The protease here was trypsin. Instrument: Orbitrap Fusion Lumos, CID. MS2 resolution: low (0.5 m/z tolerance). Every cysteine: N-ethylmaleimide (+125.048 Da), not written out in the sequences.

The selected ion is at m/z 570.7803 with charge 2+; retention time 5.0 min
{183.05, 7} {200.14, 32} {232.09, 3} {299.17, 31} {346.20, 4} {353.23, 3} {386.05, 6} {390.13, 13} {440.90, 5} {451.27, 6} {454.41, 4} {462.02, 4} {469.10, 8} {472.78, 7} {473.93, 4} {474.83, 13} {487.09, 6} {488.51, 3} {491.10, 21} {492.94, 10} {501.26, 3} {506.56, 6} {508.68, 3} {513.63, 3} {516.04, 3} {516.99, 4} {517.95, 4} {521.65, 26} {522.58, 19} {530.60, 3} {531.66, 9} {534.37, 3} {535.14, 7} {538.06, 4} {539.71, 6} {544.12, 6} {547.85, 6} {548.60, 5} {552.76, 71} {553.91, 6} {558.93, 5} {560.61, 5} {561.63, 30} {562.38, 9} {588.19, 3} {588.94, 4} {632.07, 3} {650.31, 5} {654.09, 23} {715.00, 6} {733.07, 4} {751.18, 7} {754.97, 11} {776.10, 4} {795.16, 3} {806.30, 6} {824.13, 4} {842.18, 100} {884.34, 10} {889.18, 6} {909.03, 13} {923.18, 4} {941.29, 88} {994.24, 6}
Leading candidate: AQVSTYTN[+0.9840]GAK (90%)
Monoisotopic mass: 1139.5459 Da
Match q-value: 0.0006
Neutral mass: 1139.546 Da
Order not fixed by the main ion series: A1-Q2, N8-A10
Interpreted peaks: 390.13 -> y4 | 491.10 -> y5 | 654.09 -> y6 | 754.97 -> y7 | 842.18 -> y8 | 941.29 -> y9 | 299.17 -> b3 | 386.05 -> b4 | 487.09 -> b5 | 650.31 -> b6 | 751.18 -> b7 | 994.24 -> b10 | 183.05 -> b2-NH3 | 469.10 -> b5-H2O | 632.07 -> b6-H2O | 200.14 -> b2 or y2-H2O | 561.63 -> prec-H2O(2+)